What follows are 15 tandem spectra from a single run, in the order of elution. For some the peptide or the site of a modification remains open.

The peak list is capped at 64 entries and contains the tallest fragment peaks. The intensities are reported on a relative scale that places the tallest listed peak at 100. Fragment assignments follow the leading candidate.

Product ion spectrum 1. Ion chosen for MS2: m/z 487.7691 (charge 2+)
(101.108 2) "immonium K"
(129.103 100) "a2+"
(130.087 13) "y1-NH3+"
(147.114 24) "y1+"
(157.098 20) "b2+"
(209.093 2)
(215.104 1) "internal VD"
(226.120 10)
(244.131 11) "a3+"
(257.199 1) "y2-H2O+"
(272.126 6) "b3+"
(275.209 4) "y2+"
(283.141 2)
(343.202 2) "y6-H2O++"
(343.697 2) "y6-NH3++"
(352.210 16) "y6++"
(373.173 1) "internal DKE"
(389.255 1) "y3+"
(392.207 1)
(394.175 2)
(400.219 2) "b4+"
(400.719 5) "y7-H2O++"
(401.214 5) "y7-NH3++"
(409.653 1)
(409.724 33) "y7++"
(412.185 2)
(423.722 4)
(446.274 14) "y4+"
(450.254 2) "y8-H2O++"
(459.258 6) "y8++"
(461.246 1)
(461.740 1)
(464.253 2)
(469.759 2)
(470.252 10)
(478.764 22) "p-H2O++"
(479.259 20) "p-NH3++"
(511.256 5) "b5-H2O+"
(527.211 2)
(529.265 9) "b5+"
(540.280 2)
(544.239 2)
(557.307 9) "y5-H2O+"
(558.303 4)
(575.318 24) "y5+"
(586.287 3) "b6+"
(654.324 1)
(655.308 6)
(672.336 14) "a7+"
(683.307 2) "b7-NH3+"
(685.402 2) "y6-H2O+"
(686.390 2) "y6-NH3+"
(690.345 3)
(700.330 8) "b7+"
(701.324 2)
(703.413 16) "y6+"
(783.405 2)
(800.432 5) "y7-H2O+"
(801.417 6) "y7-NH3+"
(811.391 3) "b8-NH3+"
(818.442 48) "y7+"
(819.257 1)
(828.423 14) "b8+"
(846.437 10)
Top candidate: GVDKEGNKK
Reliability: 99%
Alternatives: none
Mods: none
Chemical formula: C40H71N13O15
Theoretical neutral mass: 973.5193 Da
Share of listed intensity explained: 86%
Measured neutral mass: 973.524 Da

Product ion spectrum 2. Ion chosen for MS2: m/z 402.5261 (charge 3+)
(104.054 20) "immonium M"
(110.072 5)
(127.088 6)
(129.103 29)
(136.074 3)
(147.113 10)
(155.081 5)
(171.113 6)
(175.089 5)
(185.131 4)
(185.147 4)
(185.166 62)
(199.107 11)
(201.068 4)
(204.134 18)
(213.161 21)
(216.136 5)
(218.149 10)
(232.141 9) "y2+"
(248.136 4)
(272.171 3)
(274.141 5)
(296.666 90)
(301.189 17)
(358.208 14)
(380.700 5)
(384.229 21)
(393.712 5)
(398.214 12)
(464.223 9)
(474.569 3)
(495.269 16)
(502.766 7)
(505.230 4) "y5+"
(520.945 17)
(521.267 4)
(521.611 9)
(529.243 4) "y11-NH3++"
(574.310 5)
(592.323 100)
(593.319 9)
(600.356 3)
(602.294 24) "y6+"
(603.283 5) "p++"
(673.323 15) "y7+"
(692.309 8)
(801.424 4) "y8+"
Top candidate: MDASKAPSADGR
Reliability: 90%
Alternatives: none
Mods: none
Chemical formula: C47H80N16O19S
Theoretical neutral mass: 1204.5506 Da
Share of listed intensity explained: 13%
Measured neutral mass: 1204.556 Da

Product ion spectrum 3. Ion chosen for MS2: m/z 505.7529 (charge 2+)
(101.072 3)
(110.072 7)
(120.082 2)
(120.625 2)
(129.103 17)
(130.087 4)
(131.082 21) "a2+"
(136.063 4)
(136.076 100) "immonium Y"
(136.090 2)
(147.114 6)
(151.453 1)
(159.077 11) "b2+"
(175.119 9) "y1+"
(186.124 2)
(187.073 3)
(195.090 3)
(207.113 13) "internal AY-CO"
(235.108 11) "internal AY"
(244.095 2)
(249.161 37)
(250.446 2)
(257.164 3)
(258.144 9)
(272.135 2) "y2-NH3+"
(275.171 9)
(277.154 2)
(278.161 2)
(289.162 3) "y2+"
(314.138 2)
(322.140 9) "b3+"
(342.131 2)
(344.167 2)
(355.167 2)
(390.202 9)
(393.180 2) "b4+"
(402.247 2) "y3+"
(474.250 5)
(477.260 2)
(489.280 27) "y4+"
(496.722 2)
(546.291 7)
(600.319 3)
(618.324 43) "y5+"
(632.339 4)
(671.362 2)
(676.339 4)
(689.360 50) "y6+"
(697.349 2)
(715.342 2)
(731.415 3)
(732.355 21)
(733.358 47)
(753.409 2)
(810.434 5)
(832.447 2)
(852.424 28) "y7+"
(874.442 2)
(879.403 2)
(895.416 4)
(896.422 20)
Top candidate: SAYAESINR
Reliability: 99%
Alternatives: none
Mods: none
Chemical formula: C42H67N13O16
Theoretical neutral mass: 1009.4829 Da
Share of listed intensity explained: 54%
Measured neutral mass: 1009.491 Da
Likely co-fragmented peptide: LYGEGVDQK (2+, m/z 504.76): y1+ 147.114, y2+ 275.171, b2+ 277.154, y3+ 390.202, y5+ 546.291, y7+ 732.355, y8+ 895.416

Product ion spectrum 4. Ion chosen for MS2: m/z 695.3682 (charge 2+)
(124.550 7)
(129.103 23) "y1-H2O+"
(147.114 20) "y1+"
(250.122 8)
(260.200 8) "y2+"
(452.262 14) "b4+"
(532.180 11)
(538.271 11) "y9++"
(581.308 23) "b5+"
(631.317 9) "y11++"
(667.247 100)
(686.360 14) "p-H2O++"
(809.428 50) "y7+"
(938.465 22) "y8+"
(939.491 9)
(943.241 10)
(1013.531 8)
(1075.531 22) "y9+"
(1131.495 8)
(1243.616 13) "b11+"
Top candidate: KSVHEPMYTGLK
Reliability: 99%
Alternatives: none
Mods: none
Chemical formula: C62H100N16O18S
Theoretical neutral mass: 1388.7122 Da
Share of listed intensity explained: 59%
Measured neutral mass: 1388.722 Da

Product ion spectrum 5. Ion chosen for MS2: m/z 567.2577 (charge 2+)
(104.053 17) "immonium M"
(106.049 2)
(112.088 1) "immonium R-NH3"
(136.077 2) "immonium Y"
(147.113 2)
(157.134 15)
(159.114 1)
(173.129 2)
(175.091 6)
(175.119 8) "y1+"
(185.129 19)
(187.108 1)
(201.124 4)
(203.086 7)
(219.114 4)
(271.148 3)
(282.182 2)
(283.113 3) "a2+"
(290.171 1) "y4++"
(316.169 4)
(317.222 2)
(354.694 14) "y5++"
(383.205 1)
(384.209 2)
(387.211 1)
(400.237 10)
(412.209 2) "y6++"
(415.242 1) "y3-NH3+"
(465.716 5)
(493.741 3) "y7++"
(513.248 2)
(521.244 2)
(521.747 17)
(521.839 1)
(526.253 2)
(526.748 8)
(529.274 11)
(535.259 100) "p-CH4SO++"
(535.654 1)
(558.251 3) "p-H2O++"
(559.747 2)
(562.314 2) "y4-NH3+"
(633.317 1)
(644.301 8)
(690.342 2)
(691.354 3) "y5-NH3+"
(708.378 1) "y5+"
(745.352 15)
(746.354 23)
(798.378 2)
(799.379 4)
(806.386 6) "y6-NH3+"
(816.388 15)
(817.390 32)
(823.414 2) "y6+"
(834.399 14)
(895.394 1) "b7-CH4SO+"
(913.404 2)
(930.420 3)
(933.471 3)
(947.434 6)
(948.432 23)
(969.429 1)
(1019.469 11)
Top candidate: M[Oxidation]YDEFTRR
Reliability: 90%
Alternatives: none
Mods: oxidation on M1
Chemical formula: C48H72N14O16S
Theoretical neutral mass: 1132.4971 Da
Share of listed intensity explained: 36%
Measured neutral mass: 1132.501 Da
Likely co-fragmented peptide: LAMATDEPQR (2+, m/z 566.28): b2+ 185.129, b3+ 316.169, y4+ 529.274, y5+ 644.301, y6+ 745.352, y7+ 816.388, y8+ 947.434

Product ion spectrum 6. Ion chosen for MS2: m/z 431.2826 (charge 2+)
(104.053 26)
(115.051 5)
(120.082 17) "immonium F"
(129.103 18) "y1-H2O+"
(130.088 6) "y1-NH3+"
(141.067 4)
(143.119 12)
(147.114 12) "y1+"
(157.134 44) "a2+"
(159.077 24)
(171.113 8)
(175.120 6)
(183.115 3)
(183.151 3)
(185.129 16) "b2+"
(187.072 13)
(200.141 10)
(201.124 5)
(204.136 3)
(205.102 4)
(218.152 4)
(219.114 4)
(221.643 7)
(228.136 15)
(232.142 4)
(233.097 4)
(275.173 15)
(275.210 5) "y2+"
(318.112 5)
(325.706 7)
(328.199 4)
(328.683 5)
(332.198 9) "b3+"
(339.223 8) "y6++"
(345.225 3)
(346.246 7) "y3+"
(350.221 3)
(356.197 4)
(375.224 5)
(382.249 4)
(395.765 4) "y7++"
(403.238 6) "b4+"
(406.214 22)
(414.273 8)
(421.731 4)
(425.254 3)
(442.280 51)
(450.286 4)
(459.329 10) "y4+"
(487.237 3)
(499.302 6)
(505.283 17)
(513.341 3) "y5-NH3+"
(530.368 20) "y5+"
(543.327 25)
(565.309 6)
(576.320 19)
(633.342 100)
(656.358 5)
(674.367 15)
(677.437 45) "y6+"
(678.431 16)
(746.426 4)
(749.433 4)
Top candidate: ALFALAKK
Reliability: 99%
Alternatives: none
Mods: none
Chemical formula: C42H72N10O9
Theoretical neutral mass: 860.5484 Da
Share of listed intensity explained: 30%
Measured neutral mass: 860.551 Da
Likely co-fragmented peptide: GGLGAVMGAK (2+, m/z 430.74): b2+ 115.051, y2+ 218.152, b3+ 228.136, y3+ 275.173, b5+ 356.197, y4+ 406.214, y5+ 505.283, y6+ 576.320, y7+ 633.342, y8+ 746.426

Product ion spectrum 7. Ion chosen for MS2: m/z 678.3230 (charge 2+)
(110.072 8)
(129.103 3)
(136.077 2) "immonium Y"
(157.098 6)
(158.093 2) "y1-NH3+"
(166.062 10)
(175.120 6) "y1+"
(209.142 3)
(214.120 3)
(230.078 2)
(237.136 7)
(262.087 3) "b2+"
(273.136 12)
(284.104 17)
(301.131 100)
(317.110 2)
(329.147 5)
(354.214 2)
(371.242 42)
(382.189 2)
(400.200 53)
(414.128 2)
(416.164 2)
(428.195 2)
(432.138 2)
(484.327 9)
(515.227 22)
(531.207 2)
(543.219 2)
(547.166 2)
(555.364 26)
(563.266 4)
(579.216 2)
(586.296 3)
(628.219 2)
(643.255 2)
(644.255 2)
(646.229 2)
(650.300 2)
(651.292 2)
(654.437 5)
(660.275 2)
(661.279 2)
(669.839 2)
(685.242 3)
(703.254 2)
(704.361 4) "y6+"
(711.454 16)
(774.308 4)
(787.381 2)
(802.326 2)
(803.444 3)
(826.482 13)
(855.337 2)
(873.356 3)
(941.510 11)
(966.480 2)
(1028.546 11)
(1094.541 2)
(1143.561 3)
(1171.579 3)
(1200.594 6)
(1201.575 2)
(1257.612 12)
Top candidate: NM[Oxidation]QYVSDDLVR
Reliability: 90%
Alternatives: none
Mods: oxidation on M2
Chemical formula: C56H90N16O21S
Theoretical neutral mass: 1354.6187 Da
Share of listed intensity explained: 4%
Measured neutral mass: 1354.631 Da

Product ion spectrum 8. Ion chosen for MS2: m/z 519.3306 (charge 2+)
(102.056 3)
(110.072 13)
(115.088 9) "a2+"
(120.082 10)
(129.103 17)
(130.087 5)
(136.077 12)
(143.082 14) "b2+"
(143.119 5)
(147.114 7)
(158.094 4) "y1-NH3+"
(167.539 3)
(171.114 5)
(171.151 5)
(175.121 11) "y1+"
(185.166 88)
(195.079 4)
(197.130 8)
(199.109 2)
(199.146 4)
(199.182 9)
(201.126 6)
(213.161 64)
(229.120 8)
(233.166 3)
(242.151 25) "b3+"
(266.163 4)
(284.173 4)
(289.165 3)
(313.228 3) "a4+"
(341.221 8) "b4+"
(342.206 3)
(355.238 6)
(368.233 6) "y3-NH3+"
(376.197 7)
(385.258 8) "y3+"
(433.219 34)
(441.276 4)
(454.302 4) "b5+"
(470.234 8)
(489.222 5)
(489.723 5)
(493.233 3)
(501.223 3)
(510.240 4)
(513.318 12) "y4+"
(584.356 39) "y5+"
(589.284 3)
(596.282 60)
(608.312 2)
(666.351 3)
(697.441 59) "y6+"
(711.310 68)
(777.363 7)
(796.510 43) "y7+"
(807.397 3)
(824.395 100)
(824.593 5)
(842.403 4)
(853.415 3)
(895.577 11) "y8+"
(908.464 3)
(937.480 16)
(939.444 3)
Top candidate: AAVVLAQPIR
Reliability: 99%
Alternatives: none
Mods: none
Chemical formula: C47H84N14O12
Theoretical neutral mass: 1036.6393 Da
Share of listed intensity explained: 28%
Measured neutral mass: 1036.647 Da
Likely co-fragmented peptide: VLLDYGSGGR (2+, m/z 518.78): b2+ 213.161, y3+ 289.165, y4+ 376.197, y5+ 433.219, b4+ 441.276, y6+ 596.282, y7+ 711.310, y8+ 824.395, y9+ 937.480

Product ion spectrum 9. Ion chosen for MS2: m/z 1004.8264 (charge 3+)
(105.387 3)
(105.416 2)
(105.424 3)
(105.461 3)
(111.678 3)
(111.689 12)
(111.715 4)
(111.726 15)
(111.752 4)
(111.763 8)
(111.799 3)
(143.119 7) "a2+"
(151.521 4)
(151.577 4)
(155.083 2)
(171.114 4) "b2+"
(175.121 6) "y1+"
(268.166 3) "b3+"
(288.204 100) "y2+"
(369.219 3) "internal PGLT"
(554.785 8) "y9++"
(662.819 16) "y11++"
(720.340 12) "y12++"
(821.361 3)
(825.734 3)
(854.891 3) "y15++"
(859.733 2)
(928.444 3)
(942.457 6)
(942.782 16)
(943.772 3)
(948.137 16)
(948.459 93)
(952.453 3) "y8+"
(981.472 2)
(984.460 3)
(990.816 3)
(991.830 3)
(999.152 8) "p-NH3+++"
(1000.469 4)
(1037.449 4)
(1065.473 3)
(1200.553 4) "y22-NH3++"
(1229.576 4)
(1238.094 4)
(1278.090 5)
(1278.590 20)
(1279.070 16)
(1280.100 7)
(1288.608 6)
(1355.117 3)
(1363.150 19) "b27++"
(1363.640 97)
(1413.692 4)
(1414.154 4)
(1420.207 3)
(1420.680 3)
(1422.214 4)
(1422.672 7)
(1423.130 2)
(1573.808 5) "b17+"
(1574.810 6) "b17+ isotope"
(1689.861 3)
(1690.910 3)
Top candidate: AVPGLTGPASAPERPGDDTDRSPAMYDIR
Reliability: 90%
Alternatives: none
Mods: none
Chemical formula: C127H202N38O45S
Theoretical neutral mass: 3011.4407 Da
Share of listed intensity explained: 32%
Measured neutral mass: 3011.457 Da

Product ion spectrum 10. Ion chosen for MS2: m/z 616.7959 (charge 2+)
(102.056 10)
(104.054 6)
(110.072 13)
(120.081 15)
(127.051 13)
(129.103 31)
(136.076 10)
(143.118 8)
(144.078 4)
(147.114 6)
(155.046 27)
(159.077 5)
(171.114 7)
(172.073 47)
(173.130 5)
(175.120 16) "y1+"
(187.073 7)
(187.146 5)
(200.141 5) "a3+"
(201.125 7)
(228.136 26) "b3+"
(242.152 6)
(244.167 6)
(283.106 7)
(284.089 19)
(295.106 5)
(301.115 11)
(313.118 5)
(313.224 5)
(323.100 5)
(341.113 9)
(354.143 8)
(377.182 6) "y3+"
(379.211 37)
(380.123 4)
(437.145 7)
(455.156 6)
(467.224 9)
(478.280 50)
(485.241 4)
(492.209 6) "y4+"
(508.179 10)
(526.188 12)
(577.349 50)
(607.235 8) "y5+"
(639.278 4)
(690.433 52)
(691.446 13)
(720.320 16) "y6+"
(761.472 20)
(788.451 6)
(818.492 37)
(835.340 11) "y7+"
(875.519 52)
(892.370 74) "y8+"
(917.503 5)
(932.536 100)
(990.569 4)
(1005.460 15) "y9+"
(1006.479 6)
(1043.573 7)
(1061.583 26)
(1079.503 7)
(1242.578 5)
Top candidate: GGLIGDLDDSDR
Reliability: 99%
Alternatives: none
Mods: none
Chemical formula: C49H81N15O22
Theoretical neutral mass: 1231.5681 Da
Share of listed intensity explained: 18%
Measured neutral mass: 1231.577 Da
Likely co-fragmented peptide: GNEGGGALVVGFR (2+, m/z 616.83): b2+ 172.073, b3+ 301.115, y3+ 379.211, y4+ 478.280, y5+ 577.349, y6+ 690.433, y7+ 761.472, y8+ 818.492, y9+ 875.519, y10+ 932.536, y11+ 1061.583

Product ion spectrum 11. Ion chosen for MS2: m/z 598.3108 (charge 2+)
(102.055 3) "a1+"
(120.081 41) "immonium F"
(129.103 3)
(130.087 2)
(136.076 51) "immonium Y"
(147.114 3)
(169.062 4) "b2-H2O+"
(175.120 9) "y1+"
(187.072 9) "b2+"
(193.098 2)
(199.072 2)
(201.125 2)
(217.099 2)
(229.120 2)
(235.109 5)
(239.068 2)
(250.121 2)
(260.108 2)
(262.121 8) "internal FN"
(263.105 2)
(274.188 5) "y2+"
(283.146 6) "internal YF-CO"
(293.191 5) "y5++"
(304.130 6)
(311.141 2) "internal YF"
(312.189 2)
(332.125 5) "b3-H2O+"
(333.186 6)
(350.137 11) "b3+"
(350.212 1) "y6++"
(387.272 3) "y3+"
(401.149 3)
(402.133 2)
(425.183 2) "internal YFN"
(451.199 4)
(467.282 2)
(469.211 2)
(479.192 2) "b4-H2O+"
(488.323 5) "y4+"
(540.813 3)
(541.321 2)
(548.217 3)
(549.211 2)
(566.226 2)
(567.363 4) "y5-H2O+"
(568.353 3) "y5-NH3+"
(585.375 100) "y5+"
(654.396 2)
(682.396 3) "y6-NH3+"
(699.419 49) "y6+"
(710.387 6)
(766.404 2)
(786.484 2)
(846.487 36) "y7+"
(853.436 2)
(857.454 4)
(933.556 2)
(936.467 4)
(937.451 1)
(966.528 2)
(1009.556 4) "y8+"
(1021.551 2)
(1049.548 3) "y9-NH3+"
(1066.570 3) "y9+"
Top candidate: EGYFNPTLVR
Reliability: 99%
Alternatives: none
Mods: none
Chemical formula: C55H82N14O16
Theoretical neutral mass: 1194.6033 Da
Share of listed intensity explained: 80%
Measured neutral mass: 1194.607 Da

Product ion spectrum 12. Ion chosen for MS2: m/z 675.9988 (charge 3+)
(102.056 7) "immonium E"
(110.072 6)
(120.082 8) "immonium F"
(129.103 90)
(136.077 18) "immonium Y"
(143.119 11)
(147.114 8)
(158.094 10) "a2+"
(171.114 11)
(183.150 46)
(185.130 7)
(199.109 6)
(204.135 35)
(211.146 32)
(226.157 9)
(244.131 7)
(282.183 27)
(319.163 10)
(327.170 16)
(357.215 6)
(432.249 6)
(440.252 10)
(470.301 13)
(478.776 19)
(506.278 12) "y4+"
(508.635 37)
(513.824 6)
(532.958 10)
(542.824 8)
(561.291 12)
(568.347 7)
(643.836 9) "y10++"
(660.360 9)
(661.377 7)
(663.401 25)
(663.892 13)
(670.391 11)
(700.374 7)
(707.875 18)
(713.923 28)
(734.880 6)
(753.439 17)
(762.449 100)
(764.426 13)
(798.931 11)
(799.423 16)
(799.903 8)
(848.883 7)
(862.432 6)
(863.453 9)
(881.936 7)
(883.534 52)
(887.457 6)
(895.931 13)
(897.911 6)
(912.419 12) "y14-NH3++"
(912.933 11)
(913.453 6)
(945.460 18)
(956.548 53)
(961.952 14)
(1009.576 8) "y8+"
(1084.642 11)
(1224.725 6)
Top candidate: NAYEFDNYYVIKPAYR
Reliability: 60%
Alternatives: none
Measured neutral mass: 2024.975 Da

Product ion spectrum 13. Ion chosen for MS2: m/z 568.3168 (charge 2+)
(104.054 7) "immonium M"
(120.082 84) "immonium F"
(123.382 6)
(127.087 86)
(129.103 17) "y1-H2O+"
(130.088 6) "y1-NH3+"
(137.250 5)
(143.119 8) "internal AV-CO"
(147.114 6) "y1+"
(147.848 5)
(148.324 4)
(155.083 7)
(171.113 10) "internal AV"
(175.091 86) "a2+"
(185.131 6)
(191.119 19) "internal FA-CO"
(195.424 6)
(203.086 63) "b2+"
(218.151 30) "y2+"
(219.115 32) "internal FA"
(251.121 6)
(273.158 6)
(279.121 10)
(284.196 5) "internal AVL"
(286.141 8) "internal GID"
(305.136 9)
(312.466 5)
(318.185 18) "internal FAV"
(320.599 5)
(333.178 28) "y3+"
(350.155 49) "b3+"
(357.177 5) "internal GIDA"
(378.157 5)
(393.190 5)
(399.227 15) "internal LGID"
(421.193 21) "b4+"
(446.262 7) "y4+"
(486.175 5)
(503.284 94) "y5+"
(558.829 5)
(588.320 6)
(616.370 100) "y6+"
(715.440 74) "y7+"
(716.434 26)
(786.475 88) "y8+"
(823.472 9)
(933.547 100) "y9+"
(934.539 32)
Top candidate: AMFAVLGIDAK
Reliability: 99%
Alternatives: none
Mods: none
Chemical formula: C52H86N12O14S
Theoretical neutral mass: 1134.6107 Da
Share of listed intensity explained: 79%
Measured neutral mass: 1134.619 Da

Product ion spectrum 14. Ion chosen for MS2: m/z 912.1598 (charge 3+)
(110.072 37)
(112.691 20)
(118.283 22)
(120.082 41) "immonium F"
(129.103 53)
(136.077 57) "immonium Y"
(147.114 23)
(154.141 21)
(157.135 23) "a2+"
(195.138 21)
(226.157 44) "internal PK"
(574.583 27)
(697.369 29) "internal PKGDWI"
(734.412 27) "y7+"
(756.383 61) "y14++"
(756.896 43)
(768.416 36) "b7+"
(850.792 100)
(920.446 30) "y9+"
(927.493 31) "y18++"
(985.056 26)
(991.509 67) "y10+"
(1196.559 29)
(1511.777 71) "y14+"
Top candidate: ALPKGDWIAGTIPYFIAADKGGMVSR
Reliability: 60%
Alternatives: none
Measured neutral mass: 2733.458 Da

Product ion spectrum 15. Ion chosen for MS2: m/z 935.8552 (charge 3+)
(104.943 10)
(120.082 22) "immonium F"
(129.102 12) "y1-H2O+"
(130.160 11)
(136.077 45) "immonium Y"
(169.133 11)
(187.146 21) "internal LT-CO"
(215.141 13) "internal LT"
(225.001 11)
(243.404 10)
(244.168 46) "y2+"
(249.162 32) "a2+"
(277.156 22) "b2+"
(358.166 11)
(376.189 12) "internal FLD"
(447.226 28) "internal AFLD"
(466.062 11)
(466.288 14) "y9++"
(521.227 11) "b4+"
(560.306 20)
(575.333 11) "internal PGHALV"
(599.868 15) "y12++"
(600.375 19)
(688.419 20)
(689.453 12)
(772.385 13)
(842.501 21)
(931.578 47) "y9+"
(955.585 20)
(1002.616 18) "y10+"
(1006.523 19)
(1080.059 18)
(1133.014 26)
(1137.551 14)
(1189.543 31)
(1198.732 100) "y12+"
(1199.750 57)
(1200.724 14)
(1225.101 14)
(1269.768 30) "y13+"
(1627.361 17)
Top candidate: LYEDELTLAFLDIAPVAPGHALVIPK
Reliability: 90%
Alternatives: none
Mods: none
Chemical formula: C133H209N29O37
Theoretical neutral mass: 2804.5364 Da
Share of listed intensity explained: 55%
Measured neutral mass: 2804.544 Da

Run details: Mid-exponential cells pelleted, sonicated, reduced (DTT), urea-denatured, acrylamide-alkylated, protein aggregation capture on magnetic beads, on-bead trypsin digestion, C8 cleanup; label-free nLC-MS/MS on Orbitrap Exploris 480. The sample: material: cells; genotype: wild type; treatment: electron donor: methanol; dose: 20 mM; medium: sulfate basal medium with cobalt and vitamin B12; time: mid-exponential phase. The protease here was trypsin. Instrument: Orbitrap Exploris 480; fragmentation: HCD.